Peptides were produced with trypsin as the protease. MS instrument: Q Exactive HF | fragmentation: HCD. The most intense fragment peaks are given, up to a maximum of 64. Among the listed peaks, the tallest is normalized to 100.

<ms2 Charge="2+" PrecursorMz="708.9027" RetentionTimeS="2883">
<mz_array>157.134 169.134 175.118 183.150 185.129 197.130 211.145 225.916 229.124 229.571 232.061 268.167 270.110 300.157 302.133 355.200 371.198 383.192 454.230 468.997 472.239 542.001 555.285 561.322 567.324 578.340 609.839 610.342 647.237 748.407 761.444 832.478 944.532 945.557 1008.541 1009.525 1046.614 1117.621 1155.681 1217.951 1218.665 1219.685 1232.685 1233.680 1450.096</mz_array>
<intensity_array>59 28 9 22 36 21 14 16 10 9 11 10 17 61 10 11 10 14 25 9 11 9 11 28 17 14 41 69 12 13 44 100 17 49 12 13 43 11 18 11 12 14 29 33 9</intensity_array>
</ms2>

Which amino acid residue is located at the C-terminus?
Lysine, written K.

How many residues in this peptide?
A total of 14 residues.

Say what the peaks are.
561.322 [y5], 761.444 [y7], 832.478 [y8], 945.557 [y9], 1046.614 [y10], 1232.685 [y12], 185.129 [b2], 300.157 [b3], 371.198 [b4], 472.239 [b5], 454.230 [b5-H2O], 567.324 [b6-H2O], 157.134 [a2], 302.133 [TEA internal], 1233.680 [y12 M+1]

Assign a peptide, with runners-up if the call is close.
#1 ALDATIASITEALK (prob. 99%)

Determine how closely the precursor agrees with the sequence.
The theoretical value, m/z 708.9009, yields a relative error of +2.6 ppm.

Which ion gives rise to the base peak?
The ion observed at m/z 832.478 is y8. It represents the last 8 residues (ASITEALK), charge 1+.

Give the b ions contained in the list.
b2, b3, b4 and b5.